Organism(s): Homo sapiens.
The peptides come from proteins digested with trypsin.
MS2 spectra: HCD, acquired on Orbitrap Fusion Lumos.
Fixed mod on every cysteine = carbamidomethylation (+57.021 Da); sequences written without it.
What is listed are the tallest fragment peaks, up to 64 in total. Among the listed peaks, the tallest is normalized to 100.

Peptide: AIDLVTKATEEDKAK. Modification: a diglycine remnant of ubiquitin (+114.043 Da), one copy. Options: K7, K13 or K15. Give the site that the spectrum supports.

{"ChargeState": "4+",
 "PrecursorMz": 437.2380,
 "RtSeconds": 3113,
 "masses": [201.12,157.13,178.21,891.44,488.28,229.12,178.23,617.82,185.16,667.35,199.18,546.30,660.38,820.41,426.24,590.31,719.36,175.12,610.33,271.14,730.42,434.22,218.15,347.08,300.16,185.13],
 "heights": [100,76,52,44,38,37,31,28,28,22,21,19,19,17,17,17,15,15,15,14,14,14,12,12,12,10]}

The ions y6 at 719.36, y7 at 820.41 and y8 at 891.44 fit K7 and not K13. The evidence from y6 at 719.36, y7 at 820.41 and y8 at 891.44 fits K7 and not K15. AIDLVTK(gg)ATEEDKAK, with K7 as the site.

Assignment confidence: 0.99
Peak labels: 218.15 -> y2 | 719.36 -> y6 | 820.41 -> y7 | 891.44 -> y8 | 617.82 -> y10++ | 667.35 -> y11++ | 185.13 -> b2 | 201.12 -> y2-NH3 | 157.13 -> a2 | 229.12 -> internal-ID